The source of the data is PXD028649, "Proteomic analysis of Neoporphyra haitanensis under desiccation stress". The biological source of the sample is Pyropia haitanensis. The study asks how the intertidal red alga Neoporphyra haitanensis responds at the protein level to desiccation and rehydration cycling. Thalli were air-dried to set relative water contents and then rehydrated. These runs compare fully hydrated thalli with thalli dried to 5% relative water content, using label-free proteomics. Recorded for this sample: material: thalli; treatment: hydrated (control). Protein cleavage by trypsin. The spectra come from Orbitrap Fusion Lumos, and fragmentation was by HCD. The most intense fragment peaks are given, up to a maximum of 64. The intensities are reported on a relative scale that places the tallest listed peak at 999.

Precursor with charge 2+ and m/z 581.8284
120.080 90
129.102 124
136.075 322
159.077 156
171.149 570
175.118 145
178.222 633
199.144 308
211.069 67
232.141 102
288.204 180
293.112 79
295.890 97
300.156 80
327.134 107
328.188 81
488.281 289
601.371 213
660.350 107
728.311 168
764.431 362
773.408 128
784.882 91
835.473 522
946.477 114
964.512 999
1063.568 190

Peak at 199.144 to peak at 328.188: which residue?
Observed 129.044, residue mass 129.043, matched to glutamate (E).

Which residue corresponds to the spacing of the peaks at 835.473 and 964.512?
The residue matching the gap of 129.039 is glutamate (E), residue mass 129.043.

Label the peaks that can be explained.
y1+ +R 175.118
y2+ +I 288.204
y4+ +AE 488.281
y5+ +L 601.371
y6+ +Y 764.431
y7+ +A 835.473
y8+ +E 964.512
y9+ +V 1063.568
b2+ +VV 199.144
b3+ +E 328.188
a2+ 171.149
int(VEA) 300.156
imm Y 136.075

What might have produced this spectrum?
  VVEAYLAEIR (0.99)